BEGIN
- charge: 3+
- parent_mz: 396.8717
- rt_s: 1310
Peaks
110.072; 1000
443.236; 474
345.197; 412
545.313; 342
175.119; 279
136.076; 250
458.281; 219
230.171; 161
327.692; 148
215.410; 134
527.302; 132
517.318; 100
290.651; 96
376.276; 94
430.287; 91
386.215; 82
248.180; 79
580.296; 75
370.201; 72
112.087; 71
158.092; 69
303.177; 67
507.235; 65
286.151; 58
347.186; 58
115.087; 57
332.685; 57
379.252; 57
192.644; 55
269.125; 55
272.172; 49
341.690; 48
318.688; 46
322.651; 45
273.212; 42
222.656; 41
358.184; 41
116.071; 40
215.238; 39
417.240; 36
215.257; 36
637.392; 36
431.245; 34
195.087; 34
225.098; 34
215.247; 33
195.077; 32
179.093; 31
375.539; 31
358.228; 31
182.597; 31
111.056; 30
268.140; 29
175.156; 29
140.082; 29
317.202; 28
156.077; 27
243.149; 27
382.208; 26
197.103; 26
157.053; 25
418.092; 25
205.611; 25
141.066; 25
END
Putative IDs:
1. [+229.1629]-DLSHGM[+15.9949]QR (prob. 0.99)
Calculated mass: 1187.5920 Da
Precursor error: +1.1 ppm
Measured neutral mass: 1187.593 Da
Interpreted peaks:
m/z 110.072: imm(H)
m/z 112.087: imm(R-NH3)
m/z 158.092: y1-NH3
m/z 175.119: y1
m/z 195.087: int HG
m/z 197.103: int SH-CO
m/z 225.098: int SH
m/z 230.171: whole tag
m/z 286.151: y2-NH3
m/z 290.651: y5-CH4SO^2
m/z 303.177: y2
m/z 317.202: a1
m/z 322.651: y5^2
m/z 332.685: b4-H2O^2
m/z 341.690: b4^2
m/z 345.197: b1
m/z 370.201: b5^2
m/z 375.539: parent-CH4SO^3
m/z 386.215: y3-CH4SO
m/z 430.287: a2
m/z 443.236: y4-CH4SO
m/z 458.281: b2
m/z 507.235: y4
m/z 517.318: a3
m/z 527.302: b3-H2O
m/z 545.313: b3
m/z 580.296: y5-CH4SO

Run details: Enzyme: trypsin.